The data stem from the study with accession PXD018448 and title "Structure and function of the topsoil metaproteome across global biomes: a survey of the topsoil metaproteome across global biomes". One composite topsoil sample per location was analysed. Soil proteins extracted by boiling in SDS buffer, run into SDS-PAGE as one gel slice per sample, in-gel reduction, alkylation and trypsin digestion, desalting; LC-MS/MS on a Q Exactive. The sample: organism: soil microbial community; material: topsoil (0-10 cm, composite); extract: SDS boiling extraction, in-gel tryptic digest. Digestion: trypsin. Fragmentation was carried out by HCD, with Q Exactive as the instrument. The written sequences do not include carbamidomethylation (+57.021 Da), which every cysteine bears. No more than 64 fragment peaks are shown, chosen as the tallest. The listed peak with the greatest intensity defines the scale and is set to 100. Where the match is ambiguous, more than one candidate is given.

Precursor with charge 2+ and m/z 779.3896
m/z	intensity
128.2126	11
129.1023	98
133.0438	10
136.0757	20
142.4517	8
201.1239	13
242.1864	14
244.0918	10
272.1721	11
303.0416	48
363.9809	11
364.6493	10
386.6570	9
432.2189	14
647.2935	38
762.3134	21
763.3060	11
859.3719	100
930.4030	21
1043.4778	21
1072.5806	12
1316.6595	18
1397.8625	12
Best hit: GGSITVLAPDSCQPR
Estimated confidence: fairly high
Close rivals: none
Molecular formula: C64H108N20O23S | Precursor error: +1.9 ppm | Cleavages seen: 6 of 14
Annotated peaks: C(cam) immonium = 133.04, y2 = 272.17, y5 = 647.29, y6 = 762.31, y7 = 859.37, y8 = 930.40, y9 = 1043.48